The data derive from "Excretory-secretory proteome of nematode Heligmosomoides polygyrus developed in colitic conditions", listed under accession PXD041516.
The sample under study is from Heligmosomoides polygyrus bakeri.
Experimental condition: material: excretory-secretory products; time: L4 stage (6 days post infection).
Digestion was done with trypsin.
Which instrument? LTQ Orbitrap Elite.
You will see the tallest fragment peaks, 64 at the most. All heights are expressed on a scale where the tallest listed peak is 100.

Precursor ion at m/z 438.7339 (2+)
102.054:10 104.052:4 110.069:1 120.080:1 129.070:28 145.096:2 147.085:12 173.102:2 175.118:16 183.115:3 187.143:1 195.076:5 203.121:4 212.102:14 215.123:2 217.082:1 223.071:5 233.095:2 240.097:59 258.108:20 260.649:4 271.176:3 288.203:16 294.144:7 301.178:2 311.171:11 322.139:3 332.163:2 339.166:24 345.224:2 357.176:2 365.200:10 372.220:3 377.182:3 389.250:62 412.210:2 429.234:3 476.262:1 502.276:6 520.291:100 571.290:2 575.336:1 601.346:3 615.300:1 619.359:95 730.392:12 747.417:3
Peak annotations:
175.118: y1 +R
288.203: y2 +L
389.250: y3 +T
520.291: y4 +M
260.649: y4 2+
619.359: y5 +V
747.417: y6 +Q
258.108: b2 +EQ
357.176: b3 +V
271.176: y2-NH3
372.220: y3-NH3
502.276: y4-H2O
601.346: y5-H2O
301.178: y5-H2O 2+
730.392: y6-NH3
240.097: b2-H2O
339.166: b3-H2O
102.054: a1
233.095: MT internal
332.163: VMT internal
104.052: immonium M
Best hit: EQVMTLR (prob. 99%)
Precursor error: -0.3 ppm | Bond coverage: 6 of 6 | Source protein: transketolase (HPBE_LOCUS24200, A0A183GND1) | Location: 75-81 | Organism: Heligmosomoides polygyrus | Observed mass: 875.453 Da